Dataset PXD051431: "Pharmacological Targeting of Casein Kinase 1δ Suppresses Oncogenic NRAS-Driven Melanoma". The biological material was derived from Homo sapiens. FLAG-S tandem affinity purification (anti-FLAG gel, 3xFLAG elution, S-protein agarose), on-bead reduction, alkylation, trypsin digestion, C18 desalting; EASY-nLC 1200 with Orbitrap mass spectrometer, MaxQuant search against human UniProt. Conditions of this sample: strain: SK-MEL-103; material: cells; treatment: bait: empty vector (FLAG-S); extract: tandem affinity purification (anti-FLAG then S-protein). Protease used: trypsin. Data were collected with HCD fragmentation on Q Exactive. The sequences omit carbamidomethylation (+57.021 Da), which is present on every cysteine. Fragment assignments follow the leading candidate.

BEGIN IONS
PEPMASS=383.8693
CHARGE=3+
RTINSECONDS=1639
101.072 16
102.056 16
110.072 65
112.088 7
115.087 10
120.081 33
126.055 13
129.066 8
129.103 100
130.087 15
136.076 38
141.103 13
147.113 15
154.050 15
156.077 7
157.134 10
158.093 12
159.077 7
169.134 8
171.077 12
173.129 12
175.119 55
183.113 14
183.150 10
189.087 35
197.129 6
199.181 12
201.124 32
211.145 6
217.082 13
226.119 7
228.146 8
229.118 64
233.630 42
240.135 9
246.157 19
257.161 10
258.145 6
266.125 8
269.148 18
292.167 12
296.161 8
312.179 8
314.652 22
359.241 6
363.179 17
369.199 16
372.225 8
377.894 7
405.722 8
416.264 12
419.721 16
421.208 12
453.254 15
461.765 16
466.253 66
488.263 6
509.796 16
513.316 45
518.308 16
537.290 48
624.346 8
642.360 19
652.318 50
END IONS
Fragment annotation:
102.056,immonium E
112.088,immonium R-NH3
136.076,immonium Y
158.093,y1-NH3
175.119,y1
189.087,a2
217.082,b2
228.146,y2-H2O
246.157,y2
257.161,y5^2+
359.241,y3
416.264,y4
421.208,internal EYK
513.316,y5
624.346,y6-H2O
642.360,y6
Top hit: SEYKEPGIAR 99%
Chemical formula: C50H80N14O17 | Calculated monoisotopic mass: 1148.5826 Da | Intensity explained: 25% | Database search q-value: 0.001 | From protein: Slit homolog 2 protein (SLIT2, O94813) | Residues: 876-885 | Observed mass: 1148.586 Da